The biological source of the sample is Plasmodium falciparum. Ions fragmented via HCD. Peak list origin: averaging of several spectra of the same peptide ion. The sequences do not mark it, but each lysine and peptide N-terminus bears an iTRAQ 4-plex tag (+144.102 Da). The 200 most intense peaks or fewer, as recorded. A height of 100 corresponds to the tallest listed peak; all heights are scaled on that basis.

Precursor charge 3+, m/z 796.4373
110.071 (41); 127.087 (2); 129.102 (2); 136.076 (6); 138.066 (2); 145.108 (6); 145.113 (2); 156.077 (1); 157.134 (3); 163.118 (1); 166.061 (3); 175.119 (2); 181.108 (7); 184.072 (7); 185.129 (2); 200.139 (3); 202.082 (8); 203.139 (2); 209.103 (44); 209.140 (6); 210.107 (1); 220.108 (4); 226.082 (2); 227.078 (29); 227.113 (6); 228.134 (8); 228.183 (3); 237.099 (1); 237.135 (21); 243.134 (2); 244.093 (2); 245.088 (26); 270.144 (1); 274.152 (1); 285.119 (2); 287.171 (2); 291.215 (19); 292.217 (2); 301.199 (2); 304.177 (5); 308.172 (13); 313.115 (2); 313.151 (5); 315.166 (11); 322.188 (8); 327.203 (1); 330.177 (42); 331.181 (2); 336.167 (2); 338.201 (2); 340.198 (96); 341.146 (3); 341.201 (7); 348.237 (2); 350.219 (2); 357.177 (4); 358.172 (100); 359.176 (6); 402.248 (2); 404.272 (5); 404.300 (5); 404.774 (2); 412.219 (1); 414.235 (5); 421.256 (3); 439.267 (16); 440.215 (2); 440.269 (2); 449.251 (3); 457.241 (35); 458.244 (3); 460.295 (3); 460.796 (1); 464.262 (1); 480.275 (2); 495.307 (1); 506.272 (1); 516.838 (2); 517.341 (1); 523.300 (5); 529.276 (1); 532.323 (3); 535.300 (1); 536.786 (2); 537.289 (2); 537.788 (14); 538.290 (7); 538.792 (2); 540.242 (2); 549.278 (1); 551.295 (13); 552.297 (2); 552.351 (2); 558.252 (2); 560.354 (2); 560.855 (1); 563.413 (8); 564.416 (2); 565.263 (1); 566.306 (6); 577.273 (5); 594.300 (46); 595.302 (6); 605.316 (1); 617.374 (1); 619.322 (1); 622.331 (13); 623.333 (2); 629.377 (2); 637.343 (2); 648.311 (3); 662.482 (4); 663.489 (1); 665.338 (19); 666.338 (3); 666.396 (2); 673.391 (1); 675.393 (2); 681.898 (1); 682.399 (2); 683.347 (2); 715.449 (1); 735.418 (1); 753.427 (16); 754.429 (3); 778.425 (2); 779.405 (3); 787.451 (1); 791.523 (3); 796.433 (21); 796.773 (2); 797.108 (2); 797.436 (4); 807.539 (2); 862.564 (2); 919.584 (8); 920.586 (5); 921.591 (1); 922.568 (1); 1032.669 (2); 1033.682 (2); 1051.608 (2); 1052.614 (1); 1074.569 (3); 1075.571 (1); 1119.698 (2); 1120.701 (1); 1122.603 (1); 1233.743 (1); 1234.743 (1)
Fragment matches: y1 at 291.215, y2 at 404.300, y4 at 807.539, y4(2+) at 404.272, y5 at 922.568, y6 at 1051.608, b3 at 675.393, b3(2+) at 338.201, b6(2+) at 480.275, b7 at 1074.569, b7(2+) at 537.788, b8(2+) at 619.322, b7-NH3(2+) at 529.276, p(3+) at 796.433, imm Y at 136.076, cleaved tag at 145.108, y1 isotope at 292.217, y4(2+) isotope at 404.774, b7(2+) isotope at 538.290, b7(2+) 2nd isotope at 538.792, p(3+) isotope at 796.773, p(3+) 2nd isotope at 797.108, p(3+) 3rd isotope at 797.436, y6 isotope at 1052.614, b7 isotope at 1075.571
Candidate: KEELGNDYVEDMKLK, probability 0.90
Molecular formula: C94[13C]12H175N23[15N]4O32S | Theoretical neutral mass: 2386.2901 Da | Matched intensity: 12% | Residues the ladder does not order: K1-E3, L4-N6, M12-K13